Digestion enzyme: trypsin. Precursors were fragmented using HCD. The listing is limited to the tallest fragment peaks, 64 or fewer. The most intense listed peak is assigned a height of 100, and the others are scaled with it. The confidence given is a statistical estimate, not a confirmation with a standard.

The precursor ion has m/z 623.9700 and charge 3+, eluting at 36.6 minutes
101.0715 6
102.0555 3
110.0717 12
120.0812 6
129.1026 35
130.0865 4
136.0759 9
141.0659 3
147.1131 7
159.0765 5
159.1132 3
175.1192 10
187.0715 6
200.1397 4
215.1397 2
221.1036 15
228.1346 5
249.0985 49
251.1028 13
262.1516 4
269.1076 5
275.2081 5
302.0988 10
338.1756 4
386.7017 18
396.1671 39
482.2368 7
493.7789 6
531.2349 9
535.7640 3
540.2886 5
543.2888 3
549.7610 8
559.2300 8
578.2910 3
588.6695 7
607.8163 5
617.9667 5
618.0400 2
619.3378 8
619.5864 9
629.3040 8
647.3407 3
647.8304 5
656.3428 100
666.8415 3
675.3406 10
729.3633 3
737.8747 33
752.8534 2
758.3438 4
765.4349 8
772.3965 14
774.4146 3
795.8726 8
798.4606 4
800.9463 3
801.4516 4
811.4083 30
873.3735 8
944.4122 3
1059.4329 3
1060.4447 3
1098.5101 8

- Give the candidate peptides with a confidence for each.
  #1 [-17.0265]-QHFYPSRAQPPSSAASR (prob. 99%)

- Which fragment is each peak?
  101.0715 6 imm(Q)
102.0555 3 ?
110.0717 12 imm(H)
120.0812 6 imm(F)
129.1026 35 ?
130.0865 4 ?
136.0759 9 imm(Y)
141.0659 3 int(SA-H2O)
147.1131 7 ?
159.0765 5 int(SA)
159.1132 3 ?
175.1192 10 y1
187.0715 6 ?
200.1397 4 ?
215.1397 2 ?
221.1036 15 a2
228.1346 5 ?
249.0985 49 b2
251.1028 13 ?
262.1516 4 y2
269.1076 5 ?
275.2081 5 ?
302.0988 10 ?
338.1756 4 y7++
386.7017 18 y8++
396.1671 39 b3
482.2368 7 ?
493.7789 6 ?
531.2349 9 a4
535.7640 3 ?
540.2886 5 int(PSRAQ)
543.2888 3 ?
549.7610 8 b9++
559.2300 8 b4
578.2910 3 y6
588.6695 7 ?
607.8163 5 y12++
617.9667 5 prec-H2O+++
618.0400 2 ?
619.3378 8 ?
619.5864 9 ?
629.3040 8 ?
647.3407 3 y13-H2O++
647.8304 5 y13-NH3++
656.3428 100 y13++
666.8415 3 ?
675.3406 10 y7
729.3633 3 y14-NH3++
737.8747 33 y14++
752.8534 2 ?
758.3438 4 ?
765.4349 8 ?
772.3965 14 y8
774.4146 3 ?
795.8726 8 b15-H2O++
798.4606 4 ?
800.9463 3 ?
801.4516 4 ?
811.4083 30 y15++
873.3735 8 ?
944.4122 3 ?
1059.4329 3 ?
1060.4447 3 ?
1098.5101 8 b9

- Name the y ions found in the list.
  y1, y2, y6, y7, y8, y12, y13, y14 and y15.